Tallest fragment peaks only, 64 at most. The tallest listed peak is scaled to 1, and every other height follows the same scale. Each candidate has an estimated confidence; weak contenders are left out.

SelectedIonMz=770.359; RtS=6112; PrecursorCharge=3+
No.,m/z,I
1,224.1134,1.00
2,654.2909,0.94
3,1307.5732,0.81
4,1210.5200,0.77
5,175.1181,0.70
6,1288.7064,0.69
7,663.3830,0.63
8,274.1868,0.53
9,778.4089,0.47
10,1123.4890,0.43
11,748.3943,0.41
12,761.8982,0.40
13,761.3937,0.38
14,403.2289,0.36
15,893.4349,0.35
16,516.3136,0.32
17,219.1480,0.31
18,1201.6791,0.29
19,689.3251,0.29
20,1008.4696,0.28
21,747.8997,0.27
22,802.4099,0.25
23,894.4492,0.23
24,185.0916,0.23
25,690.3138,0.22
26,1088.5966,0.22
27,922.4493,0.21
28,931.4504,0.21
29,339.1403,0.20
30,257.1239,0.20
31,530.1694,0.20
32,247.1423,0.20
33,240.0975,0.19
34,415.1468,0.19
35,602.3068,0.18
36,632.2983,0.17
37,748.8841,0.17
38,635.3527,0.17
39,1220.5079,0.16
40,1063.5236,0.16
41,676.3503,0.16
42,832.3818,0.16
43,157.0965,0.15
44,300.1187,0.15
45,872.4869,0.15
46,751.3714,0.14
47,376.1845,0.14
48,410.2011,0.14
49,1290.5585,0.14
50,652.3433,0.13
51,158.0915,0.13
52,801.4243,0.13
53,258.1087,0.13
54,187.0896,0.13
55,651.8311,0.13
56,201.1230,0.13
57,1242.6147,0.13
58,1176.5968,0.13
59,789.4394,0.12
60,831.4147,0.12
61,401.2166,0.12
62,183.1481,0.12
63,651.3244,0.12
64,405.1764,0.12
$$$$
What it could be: {"VFEQQGIEAPSDDDDFIEVR": "99%"}
Share of listed intensity explained: 56%
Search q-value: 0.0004
Measured neutral mass: 2308.055 Da
Annotated peaks: y1 = 175.1181 | y2 = 274.1868 | y3 = 403.2289 | y4 = 516.3136 | y5 = 663.3830 | y6 = 778.4089 | y7 = 893.4349 | y8 = 1008.4696 | y9 = 1123.4890 | y10 = 1210.5200 | y11 = 1307.5732 | y11^2 = 654.2909 | b2 = 247.1423 | b3 = 376.1845 | b5 = 632.2983 | b6 = 689.3251 | b7 = 802.4099 | b8 = 931.4504 | y1-NH3 = 158.0915 | a2 = 219.1480 | internal PS-CO = 157.0965 | internal PS = 185.0916 | internal EQ-H2O = 240.0975 | internal QQ = 257.1239 | internal EQ = 258.1087 | internal PSD = 300.1187 | internal FEQ = 405.1764 | internal PSDD = 415.1468 | internal PSDDD = 530.1694

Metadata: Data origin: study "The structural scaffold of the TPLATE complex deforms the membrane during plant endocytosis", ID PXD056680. The sample was obtained from Arabidopsis thaliana. The digestion used trypsin.